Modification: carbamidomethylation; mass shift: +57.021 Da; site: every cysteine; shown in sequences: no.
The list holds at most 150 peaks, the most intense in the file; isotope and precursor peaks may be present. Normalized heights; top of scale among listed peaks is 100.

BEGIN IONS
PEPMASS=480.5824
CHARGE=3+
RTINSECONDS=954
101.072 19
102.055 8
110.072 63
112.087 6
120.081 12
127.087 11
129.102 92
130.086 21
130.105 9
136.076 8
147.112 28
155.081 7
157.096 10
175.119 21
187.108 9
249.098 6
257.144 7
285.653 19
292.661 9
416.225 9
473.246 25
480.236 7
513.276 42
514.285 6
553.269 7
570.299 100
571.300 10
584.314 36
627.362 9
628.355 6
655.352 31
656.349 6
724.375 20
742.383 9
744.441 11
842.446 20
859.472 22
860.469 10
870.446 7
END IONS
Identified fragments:
  175.119 y1
  416.225 y4
  473.246 y5
  570.299 y6
  285.653 y6 2+
  513.276 b4
  257.144 b4 2+
  584.314 b5
  292.661 b5 2+
  655.352 b6
  742.383 b7
  870.446 b8
  553.269 y6-NH3
  127.087 b2-NH3 2+
  724.375 b7-H2O
  842.446 a8
  155.081 internal-PG
  101.072 imm Q
  102.055 imm E
  112.087 imm R-NH3
  571.300 y6 M+1
Potential peptides:
1) RLNEAASQPGPSGR	0.99
Mods: none
Chemical formula: C58H98N22O21
Theoretical neutral mass: 1438.7277 Da
Share of listed intensity explained: 56%
Measured neutral mass: 1438.725 Da
Order not fixed by the main ion series: R1-E4, P11-G13

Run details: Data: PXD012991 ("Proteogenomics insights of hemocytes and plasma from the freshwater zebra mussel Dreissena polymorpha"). organism=Dreissena polymorpha. Proteins were cut into peptides with trypsin. Instrument: Q Exactive.